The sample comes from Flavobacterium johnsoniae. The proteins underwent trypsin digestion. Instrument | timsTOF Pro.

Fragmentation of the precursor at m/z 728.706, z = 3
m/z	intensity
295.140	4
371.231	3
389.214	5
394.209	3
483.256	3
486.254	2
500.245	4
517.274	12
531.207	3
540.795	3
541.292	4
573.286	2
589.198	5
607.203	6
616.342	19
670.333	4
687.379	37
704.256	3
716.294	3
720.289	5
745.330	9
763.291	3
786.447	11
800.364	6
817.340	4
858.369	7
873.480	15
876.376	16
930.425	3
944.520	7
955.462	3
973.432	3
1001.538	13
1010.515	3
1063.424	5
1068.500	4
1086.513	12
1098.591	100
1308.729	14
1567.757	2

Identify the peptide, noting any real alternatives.
GVITDSDGMPLPGASVAVQGGQK
Probability: 99%
Lower-ranked matches: none found

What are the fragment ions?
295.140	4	?
371.231	3	b4
389.214	5	y4
394.209	3	?
483.256	3	internal PGASVA
486.254	2	b5
500.245	4	y5-NH3
517.274	12	y5
531.207	3	?
540.795	3	y12-H2O^2
541.292	4	y12-NH3^2
573.286	2	b6
589.198	5	?
607.203	6	?
616.342	19	y6
670.333	4	?
687.379	37	y7
704.256	3	?
716.294	3	?
720.289	5	?
745.330	9	b8
763.291	3	?
786.447	11	y8
800.364	6	?
817.340	4	?
858.369	7	b9-H2O
873.480	15	y9
876.376	16	b9
930.425	3	?
944.520	7	y10
955.462	3	?
973.432	3	b10
1001.538	13	y11
1010.515	3	?
1063.424	5	?
1068.500	4	b11-H2O
1086.513	12	b11
1098.591	100	y12
1308.729	14	y14
1567.757	2	?

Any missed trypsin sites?
Zero missed sites.

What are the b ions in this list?
b4, b5, b6, b8, b9, b10 and b11.

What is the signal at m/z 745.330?
Ion b8 is the peak at m/z 745.330: the first 8 residues (GVITDSDG), charge 1+.